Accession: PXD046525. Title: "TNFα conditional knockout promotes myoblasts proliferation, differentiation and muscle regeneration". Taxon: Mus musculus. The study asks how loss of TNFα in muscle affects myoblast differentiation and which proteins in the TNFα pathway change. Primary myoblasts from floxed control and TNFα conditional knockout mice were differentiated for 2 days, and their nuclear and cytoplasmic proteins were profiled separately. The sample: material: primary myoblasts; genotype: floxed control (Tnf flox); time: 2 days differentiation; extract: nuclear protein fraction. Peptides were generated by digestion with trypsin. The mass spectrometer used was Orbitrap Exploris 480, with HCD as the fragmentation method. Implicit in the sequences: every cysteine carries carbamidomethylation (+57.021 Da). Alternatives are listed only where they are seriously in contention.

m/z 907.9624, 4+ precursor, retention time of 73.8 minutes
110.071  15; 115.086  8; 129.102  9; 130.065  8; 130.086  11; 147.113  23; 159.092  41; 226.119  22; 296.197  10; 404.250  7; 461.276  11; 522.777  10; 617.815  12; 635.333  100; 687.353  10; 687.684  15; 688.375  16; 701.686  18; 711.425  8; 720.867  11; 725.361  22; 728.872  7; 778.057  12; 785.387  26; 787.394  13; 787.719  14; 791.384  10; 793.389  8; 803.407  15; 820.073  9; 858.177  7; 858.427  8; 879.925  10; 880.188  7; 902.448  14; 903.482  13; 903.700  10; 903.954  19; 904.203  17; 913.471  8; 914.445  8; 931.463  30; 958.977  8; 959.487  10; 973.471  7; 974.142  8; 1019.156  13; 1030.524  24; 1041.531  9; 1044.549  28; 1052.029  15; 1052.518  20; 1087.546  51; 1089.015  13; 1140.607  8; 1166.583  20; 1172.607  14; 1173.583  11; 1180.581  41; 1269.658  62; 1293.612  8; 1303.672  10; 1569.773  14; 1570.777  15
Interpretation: ISLFLHNSEVYHEPHIADAWPQLQDHFSAVK
ID confidence: high
Precursor mass error: +8.4 ppm
Intensity explained: 80%
Cleavages seen: 20 of 30
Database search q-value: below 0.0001
Source protein: Multifunctional procollagen lysine hydroxylase and glycosyltransferase LH3 (Plod3, Q9R0E1)
Precursor neutral mass: 3627.820 Da
Annotated peaks:
110.07 → imm(H)
129.10 → y1-H2O
130.09 → y1-NH3
147.11 → y1
159.09 → imm(W)
226.12 → internal PQ
296.20 → b3-H2O
404.25 → y4
461.28 → b4
522.78 → y9 2+
635.33 → y11 2+
687.35 → y18 3+
687.68 → y18 3+ M+1
688.38 → y6
701.69 → b18 3+
711.43 → b6
720.87 → b12 2+
725.36 → b19 3+
785.39 → b13 2+
787.39 → b20 3+
803.41 → y7
902.45 → b15 2+
903.70 → parent-NH3 4+
903.95 → parent-NH3 4+ M+1
904.20 → parent-NH3 4+ M+2
913.47 → y16 2+
914.45 → y8-NH3
931.46 → y8
958.98 → b16 2+
959.49 → b16 2+ M+1
973.47 → y25 3+
1019.16 → y26 3+
1030.52 → y18 2+
1041.53 → b9
1044.55 → y9
1052.03 → b18 2+
1087.55 → b19 2+
1140.61 → b10
1172.61 → y10
1180.58 → b20 2+
1269.66 → y11
1303.67 → b11
1569.77 → b13
1570.78 → b13 M+1